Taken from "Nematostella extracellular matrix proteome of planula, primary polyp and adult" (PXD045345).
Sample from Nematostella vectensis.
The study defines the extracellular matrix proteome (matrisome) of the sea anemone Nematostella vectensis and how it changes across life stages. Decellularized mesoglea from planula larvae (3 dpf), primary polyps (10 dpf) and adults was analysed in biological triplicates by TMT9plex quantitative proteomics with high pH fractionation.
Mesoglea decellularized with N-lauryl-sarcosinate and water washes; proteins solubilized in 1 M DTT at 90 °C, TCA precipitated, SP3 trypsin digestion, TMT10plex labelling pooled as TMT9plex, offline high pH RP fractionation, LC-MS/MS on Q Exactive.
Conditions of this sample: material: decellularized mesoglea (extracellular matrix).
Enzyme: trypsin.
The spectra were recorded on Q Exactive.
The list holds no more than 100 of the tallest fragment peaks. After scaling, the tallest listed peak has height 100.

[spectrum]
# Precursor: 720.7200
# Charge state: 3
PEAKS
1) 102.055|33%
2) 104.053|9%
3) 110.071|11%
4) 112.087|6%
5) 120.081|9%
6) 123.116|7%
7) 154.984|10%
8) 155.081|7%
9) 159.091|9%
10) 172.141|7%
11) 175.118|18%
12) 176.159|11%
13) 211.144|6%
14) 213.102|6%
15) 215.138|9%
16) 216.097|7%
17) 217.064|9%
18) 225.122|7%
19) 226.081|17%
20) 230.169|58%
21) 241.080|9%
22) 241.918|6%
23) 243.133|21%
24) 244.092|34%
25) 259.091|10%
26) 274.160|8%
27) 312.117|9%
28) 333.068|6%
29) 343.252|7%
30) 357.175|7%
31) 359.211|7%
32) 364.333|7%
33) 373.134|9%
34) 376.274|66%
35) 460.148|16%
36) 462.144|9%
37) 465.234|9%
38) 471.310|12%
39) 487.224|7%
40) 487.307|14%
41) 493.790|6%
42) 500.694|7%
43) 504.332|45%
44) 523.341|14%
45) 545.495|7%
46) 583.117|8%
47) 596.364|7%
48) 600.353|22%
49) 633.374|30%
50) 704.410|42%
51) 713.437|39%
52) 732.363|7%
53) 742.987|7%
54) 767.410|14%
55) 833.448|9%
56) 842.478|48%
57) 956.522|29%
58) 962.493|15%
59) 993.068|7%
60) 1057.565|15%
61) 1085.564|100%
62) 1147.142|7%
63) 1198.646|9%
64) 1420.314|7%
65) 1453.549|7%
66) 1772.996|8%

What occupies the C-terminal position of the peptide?
Lysine, symbol K.

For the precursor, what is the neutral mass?
Evaluating 3 × (m/z − 1.00728) gives 2159.138 Da.

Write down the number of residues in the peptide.
Residues: 14.

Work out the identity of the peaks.
1085.564 b7+; 376.274 y1+; 230.169 cleaved tag; 842.478 b5+; 504.332 y2+; 704.410 y4+; 713.437 b4+; 244.092 internal-EN; 102.055 Imm-E; 633.374 y3+; 956.522 b6+; 600.353 b3+; 243.133 internal-EL; 226.081 internal-EN-H2O; 962.493 y6+; 1057.565 y7-H2O+; 487.307 y2-NH3+; 471.310 b2+; 259.091 internal-EE; 833.448 y5+; 215.138 internal-EL-CO; 1198.646 b8+; 373.134 internal-ENE; 241.080 internal-EE-H2O; 225.122 internal-EL-H2O; 343.252 b1+; 216.097 internal-EN-CO; 357.175 internal-LEN

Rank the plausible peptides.
[TMT6plex]-LQELENELEEAEQK[TMT6plex] (confidence 99%)

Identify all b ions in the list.
b1, b2, b3, b4, b5, b6, b7 and b8.

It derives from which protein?
Tropomyosin (NEMVEDRAFT_v1g237239, Q6S5G5), residues 127 to 140.